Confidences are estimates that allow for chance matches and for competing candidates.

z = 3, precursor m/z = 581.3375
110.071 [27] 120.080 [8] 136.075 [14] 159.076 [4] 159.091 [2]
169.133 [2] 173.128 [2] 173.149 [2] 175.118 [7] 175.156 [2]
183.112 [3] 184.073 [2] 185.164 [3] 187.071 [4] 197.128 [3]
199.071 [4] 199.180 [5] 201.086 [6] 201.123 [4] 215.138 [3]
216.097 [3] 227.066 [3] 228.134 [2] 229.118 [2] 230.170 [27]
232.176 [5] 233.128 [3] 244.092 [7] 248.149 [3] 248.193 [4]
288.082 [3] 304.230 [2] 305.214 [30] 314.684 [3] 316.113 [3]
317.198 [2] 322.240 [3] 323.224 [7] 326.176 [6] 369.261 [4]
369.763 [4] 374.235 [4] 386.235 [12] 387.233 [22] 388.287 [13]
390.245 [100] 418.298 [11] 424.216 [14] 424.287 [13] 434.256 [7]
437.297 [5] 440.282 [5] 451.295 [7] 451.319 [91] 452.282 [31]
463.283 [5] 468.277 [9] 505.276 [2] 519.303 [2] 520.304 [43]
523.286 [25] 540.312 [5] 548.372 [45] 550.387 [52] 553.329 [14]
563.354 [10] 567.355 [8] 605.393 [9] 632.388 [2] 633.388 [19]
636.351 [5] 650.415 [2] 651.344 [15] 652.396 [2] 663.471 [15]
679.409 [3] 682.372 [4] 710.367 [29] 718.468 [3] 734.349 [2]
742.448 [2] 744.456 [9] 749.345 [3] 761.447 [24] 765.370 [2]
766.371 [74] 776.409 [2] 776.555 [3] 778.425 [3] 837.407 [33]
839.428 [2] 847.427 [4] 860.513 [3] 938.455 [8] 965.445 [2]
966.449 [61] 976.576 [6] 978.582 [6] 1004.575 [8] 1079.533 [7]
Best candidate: (tmtpro)-SMQDAELLVK(tmtpro) (confidence 99%)
Modifications: a TMTpro tag on the N-terminus and a TMTpro tag on K10
Chemical formula: C64[13C]14H134N14[15N]4O23S
Intensity explained: 37%
Cleavages seen: 8 of 9
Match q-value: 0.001
Source protein: Microtubule-actin cross-linking factor 1, isoforms 1/2/3/4 (Macf1, Q9QXZ0)
Observed mass: 1740.991 Da
Annotated peaks:
305.214,whole tag
316.113,int(DAE)
451.319,y1
505.276,b2-18
523.286,b2
550.387,y2
651.344,b3
663.471,y3
749.345,b4-17
766.371,b4
776.555,y4
837.407,b5
938.455,a6
966.449,b6
1079.533,b7

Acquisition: Derived from Mus musculus. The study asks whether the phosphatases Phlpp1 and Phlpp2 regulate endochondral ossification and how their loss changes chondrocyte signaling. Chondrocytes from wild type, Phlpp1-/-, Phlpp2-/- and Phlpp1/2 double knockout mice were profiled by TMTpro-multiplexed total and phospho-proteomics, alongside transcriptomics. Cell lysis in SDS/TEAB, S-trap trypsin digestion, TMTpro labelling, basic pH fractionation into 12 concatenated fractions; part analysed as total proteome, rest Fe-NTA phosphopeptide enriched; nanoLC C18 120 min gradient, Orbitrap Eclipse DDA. Experimental condition: material: chondrocytes; extract: total protein (unenriched); fraction: 03. Peptides were generated by digestion with trypsin.